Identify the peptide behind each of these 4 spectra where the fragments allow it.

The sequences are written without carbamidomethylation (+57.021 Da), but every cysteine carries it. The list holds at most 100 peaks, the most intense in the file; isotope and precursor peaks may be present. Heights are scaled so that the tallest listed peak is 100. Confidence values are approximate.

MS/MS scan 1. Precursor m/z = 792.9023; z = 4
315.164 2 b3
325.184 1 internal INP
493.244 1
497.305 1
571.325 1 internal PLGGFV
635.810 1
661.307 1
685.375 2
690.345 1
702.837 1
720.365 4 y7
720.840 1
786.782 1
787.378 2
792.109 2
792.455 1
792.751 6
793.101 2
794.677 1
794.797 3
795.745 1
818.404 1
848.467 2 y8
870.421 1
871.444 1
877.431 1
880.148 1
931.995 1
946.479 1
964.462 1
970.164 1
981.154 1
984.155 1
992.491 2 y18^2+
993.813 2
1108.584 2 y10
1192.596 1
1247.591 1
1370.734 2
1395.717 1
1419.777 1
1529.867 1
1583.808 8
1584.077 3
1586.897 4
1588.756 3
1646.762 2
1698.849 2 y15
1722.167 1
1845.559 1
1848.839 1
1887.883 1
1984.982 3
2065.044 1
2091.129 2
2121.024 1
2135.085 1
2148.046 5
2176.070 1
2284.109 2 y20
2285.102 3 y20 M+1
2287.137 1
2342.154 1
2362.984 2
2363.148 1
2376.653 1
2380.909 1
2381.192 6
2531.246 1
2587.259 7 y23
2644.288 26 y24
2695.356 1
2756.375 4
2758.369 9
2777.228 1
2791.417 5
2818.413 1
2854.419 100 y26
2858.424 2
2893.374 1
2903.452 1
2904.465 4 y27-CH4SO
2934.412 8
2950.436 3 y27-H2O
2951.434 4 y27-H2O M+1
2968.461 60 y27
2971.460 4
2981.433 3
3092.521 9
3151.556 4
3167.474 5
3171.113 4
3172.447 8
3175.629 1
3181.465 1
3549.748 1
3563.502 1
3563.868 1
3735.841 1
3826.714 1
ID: SINPLGGFVHYGEVTNDFIM(+15.99)LKGCVVGTK
Certainty: strong
Close rivals: none close
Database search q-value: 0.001
Residues whose order the peaks leave open: S1-I2, P4-L5, G7-V9, H10-Y11, G12-V14, T15-I19, M20-L21, G23-K29

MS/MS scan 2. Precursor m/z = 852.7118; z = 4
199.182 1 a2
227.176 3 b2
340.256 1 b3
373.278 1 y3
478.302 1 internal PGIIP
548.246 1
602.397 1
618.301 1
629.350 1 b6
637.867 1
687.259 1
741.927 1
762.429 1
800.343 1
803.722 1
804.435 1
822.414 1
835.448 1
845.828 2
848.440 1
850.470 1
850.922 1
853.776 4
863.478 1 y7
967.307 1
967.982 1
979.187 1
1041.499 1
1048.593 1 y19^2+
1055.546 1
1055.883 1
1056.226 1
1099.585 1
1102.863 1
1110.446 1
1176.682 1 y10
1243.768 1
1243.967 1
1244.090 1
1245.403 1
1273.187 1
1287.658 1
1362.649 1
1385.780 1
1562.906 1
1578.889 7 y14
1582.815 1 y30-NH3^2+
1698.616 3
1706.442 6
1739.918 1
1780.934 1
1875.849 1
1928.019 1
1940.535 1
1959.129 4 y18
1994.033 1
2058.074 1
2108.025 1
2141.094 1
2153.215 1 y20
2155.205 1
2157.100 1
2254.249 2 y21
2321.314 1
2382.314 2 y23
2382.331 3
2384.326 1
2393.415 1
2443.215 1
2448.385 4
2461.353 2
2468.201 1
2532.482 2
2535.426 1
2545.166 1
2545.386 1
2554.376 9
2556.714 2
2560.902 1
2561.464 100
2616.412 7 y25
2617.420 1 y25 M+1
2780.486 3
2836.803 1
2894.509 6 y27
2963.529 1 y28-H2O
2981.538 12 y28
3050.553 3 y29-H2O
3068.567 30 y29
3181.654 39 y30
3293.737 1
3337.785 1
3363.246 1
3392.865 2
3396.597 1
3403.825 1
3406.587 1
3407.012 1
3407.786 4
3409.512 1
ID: LIISSDYAYGATGHPGIIPPHATLVFDVELLK
Certainty: strong
Close rivals: none close
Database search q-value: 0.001
Residues whose order the peaks leave open: A8-Y9, G10-A11, P15-I18, P19-A22, T23-V25, F26-E29, L30-K32

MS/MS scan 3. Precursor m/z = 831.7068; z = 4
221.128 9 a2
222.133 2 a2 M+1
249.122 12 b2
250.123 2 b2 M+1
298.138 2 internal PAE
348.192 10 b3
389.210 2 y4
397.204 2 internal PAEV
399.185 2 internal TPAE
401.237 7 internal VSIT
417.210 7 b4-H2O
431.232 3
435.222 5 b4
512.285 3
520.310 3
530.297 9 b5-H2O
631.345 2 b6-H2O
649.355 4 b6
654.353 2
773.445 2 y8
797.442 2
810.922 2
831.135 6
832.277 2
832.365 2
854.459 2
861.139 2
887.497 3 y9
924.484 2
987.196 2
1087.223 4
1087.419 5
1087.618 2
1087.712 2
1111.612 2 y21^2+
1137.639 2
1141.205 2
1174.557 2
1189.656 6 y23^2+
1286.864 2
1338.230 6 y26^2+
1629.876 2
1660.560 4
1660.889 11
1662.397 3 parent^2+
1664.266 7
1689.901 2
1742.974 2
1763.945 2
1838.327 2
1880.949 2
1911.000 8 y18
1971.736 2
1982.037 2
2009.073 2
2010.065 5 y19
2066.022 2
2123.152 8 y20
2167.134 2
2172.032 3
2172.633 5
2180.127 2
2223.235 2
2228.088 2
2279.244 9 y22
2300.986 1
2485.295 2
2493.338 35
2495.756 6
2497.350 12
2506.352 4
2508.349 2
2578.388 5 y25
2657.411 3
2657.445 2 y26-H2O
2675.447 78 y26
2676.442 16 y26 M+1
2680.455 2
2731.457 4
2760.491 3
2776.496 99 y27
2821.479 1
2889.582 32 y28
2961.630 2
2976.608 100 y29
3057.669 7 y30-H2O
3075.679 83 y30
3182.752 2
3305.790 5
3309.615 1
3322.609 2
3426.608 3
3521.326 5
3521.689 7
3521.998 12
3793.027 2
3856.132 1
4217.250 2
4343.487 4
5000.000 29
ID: TFVSITPAEVGVLVGKDRSSFFVNGLTLGGQK
Certainty: strong
Close rivals: none close
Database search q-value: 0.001
Residues whose order the peaks leave open: T1-F2, A8-E9, G15-V23, G25-L28, G29-K32

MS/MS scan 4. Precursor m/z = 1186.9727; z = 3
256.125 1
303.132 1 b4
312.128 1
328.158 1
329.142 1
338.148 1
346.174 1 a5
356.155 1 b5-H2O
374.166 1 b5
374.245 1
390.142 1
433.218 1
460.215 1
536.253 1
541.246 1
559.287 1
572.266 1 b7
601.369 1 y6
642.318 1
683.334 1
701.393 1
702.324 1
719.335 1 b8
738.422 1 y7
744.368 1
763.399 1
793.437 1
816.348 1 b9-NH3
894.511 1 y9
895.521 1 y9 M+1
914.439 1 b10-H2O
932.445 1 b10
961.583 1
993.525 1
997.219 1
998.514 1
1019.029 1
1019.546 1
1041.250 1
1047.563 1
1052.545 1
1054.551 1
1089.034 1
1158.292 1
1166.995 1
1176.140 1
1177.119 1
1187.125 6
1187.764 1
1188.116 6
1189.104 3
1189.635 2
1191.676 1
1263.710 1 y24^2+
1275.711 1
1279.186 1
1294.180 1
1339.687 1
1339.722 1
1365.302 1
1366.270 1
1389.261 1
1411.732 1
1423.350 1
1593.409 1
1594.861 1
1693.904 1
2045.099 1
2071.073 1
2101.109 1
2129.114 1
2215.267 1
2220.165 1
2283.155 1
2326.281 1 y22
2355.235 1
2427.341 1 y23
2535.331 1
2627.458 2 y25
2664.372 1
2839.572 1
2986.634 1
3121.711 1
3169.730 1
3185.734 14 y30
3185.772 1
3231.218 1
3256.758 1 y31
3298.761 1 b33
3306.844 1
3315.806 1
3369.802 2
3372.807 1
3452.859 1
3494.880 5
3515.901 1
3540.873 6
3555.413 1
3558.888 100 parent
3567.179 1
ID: STGGAPTFNVTVTMTAKTLVLLM(+15.99)GKEGVHGGLINK
Certainty: very weak
Close rivals: STGGAPTFNVTVTM(+15.99)TAKTLVLLMGKEGVHGGLINK (very weak)
Too few site-determining ions to place the modification firmly.

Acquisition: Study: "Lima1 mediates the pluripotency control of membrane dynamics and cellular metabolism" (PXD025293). Taxonomy: Mus musculus. Cleavage enzyme: trypsin. Instrument of acquisition: timsTOF Pro. Where isotope peaks gave a fragment's charge, it was converted to its singly charged m/z.